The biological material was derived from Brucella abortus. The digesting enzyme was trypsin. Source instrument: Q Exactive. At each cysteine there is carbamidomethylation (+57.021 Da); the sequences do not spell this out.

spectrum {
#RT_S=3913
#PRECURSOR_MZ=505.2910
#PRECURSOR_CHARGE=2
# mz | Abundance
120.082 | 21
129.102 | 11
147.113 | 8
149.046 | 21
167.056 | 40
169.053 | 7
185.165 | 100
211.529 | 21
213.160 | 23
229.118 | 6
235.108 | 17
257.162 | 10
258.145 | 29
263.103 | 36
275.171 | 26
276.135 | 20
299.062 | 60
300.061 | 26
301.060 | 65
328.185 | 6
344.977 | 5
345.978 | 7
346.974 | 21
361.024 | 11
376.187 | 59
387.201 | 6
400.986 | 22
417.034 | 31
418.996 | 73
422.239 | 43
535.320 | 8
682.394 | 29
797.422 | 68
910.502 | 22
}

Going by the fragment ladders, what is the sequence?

The precursor, m/z 505.2910 with charge state 2+, has neutral mass 1008.567 Da.

Start at 19.018 (water plus a proton) and follow the y series from the C-terminus:
y1 147.113: +128.095 = K
y2 275.171: +128.058 = Q
y3 422.239: +147.068 = F
y4 535.320: +113.081 = L/I
y5 682.394: +147.074 = F
y6 797.422: +115.028 = D
y7 910.502: +113.080 = L/I
From: last y ion; to: whole peptide (MH+); difference: 99.07 = V

Beginning at a proton (1.007), read the b ions from the N-terminus:
b2 213.160: +212.153 = possibly L/I + V
b3 328.185: +115.025 = D

The peptide in the match is VLDFLFQK, at 1008.564 Da by calculation. The masses do not tell L from I, so that choice is not read from the ladders.

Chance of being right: 99%
Ions assigned:
- y1 +K, 147.113
- y2 +Q, 275.171
- y3 +F, 422.239
- y4 +L, 535.320
- y5 +F, 682.394
- y6 +D, 797.422
- y7 +L, 910.502
- b2 +VL, 213.160
- b3 +D, 328.185
- y1-H2O, 129.102
- y2-H2O, 257.162
- y2-NH3, 258.145
- a2, 185.165
- int LDF, 376.187
- imm. F, 120.082